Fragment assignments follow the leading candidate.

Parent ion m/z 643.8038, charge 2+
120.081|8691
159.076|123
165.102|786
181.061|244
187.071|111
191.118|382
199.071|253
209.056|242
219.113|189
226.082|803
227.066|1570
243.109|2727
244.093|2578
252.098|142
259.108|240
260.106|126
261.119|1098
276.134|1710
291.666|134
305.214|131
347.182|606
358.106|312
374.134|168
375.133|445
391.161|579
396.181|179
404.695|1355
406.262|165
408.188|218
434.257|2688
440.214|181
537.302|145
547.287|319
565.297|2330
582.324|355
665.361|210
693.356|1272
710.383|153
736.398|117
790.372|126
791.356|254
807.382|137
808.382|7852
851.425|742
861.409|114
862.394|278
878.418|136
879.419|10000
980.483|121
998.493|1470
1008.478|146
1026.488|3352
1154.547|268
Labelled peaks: 261.119 y2, 408.188 y3, 434.257 b1, 565.297 b2, 693.356 b3, 808.382 b4, 879.419 b5, 1026.488 b6, 1154.547 b7, 243.109 y2-H2O, 244.093 y2-NH3, 391.161 y3-NH3, 547.287 b2-H2O, 790.372 b4-H2O, 791.356 b4-NH3, 861.409 b5-H2O, 862.394 b5-NH3, 1008.478 b6-H2O, 406.262 a1, 537.302 a2, 665.361 a3, 851.425 a5, 998.493 a6, 159.076 DA-CO internal, 187.071 DA internal, 191.118 AF-CO internal, 219.113 AF internal, 260.106 MQ internal, 276.134 FQ internal, 375.133 MQD internal, 120.081 immonium F, 305.214 whole tag
Best match: [TMTpro]-EMQDAFQN (confidence 0.99)
Elemental formula: C48[13C]7H84N12[15N]2O19S; Calculated monoisotopic mass: 1285.5933 Da; Precursor mass error: -0.2 ppm; Bonds covered: 7 of 7; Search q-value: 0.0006; Protein match: Sodium/potassium-transporting ATPase subunit alpha-2 (Atp1a2, Q6PIE5); Taxon: Mus musculus; Precursor neutral mass: 1285.593 Da; Cleavage: one end was not made by the enzyme

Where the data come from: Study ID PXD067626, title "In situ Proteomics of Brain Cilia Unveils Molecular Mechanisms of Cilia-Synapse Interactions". The biological material was derived from Mus musculus. Enzymatic digestion was performed using trypsin. The fragments were produced by HCD.